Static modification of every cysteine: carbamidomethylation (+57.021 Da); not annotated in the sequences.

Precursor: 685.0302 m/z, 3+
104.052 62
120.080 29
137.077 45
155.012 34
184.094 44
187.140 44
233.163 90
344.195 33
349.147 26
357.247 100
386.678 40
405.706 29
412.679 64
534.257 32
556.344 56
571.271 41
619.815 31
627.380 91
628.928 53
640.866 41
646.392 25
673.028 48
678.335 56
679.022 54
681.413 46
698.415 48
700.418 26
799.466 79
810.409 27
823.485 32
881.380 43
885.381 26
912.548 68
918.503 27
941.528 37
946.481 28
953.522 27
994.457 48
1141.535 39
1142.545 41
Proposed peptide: MGGSSGALYGLFLTAAAQPLK (90%)
Molecular formula: C93H149N23O27S | Protein's organism: Homo sapiens | Observed mass: 2052.069 Da
Labelled peaks: 357.25 -> y3; 556.34 -> y5; 627.38 -> y6; 698.42 -> y7; 799.47 -> y8; 912.55 -> y9; 881.38 -> b10; 994.46 -> b11; 1141.54 -> b12; 679.02 -> precursor-H2O^3; 104.05 -> imm M; 120.08 -> imm F; 1142.55 -> b12 iso1

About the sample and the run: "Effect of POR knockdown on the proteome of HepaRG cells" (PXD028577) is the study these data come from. Source organism: Homo sapiens. Conditions of this sample: strain: HepaRG; material: differentiated HepaRG cells. The proteins had been digested by trypsin. Instrument = 6550 iFunnel Q-TOF LC/MS.